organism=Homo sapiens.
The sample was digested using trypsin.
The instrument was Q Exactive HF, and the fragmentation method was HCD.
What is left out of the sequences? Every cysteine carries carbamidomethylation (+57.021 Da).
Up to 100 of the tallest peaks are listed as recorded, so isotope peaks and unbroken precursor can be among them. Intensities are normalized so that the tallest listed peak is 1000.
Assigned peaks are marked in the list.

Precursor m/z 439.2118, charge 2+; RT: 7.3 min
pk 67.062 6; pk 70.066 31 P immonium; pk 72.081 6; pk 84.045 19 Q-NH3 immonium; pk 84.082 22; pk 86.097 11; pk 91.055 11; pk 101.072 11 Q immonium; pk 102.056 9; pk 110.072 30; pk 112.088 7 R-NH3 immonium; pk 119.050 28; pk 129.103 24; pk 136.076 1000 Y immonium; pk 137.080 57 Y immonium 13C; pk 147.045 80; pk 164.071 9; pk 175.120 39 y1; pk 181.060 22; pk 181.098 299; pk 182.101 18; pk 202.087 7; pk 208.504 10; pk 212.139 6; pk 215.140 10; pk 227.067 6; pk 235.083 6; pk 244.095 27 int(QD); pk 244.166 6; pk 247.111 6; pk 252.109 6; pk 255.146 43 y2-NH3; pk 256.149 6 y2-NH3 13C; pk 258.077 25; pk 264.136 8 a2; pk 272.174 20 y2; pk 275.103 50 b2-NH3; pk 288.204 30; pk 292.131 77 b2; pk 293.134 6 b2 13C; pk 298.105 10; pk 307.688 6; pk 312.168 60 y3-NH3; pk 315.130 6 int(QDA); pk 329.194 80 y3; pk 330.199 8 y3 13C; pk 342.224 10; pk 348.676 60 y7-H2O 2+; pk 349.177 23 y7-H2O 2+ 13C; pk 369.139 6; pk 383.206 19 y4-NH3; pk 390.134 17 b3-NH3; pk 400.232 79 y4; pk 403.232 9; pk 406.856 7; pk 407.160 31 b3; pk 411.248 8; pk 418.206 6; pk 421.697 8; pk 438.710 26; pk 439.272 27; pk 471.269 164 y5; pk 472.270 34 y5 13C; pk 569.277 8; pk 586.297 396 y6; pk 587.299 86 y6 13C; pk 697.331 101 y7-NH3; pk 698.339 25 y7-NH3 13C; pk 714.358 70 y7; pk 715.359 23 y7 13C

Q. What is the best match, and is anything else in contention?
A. YQDAAGPR (confidence 99%)